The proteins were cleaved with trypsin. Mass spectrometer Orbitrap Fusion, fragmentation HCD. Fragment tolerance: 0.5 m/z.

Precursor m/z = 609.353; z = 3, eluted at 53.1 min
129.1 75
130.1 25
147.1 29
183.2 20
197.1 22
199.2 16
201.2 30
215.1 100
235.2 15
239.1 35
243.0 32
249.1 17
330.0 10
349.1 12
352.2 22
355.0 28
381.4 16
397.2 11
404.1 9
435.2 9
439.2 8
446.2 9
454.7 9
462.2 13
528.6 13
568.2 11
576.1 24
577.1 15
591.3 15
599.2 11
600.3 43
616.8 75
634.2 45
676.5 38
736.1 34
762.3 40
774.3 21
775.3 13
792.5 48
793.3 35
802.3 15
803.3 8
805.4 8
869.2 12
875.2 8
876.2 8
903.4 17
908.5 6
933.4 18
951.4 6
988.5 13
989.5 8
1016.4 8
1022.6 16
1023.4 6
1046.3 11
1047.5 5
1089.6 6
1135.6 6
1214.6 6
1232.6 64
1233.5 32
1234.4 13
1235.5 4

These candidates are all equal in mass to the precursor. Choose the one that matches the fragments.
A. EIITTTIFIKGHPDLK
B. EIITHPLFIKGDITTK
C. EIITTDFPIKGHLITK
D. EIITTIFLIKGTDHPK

It's B: EIITHPLFIKGDITTK. b and y ions matched to peaks: 5 for A, 17 for B, 6 for C and 5 for D.

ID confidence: 99%
Peak annotations: 129.1 [y_1-H2O]; 147.1 [y_1]; 215.1 [a_2]; 243.0 [b_2]; 349.1 [y_3]; 439.2 [b_4-H2O]; 462.2 [y_4]; 528.6 [y_14³⁺]; 568.2 [y_10²⁺]; 576.1 [b_5-H2O]; 616.8 [y_11²⁺]; 634.2 [y_6]; 676.5 [y_12-H2O²⁺]; 736.1 [y_13²⁺]; 762.3 [y_7]; 792.5 [y_14²⁺]; 933.4 [b_8-H2O]; 951.4 [b_8]; 1022.6 [y_9]; 1023.4 [y_9 M+1]; 1135.6 [y_10]; 1214.6 [y_11-H2O]; 1232.6 [y_11]; 1233.5 [y_11 M+1]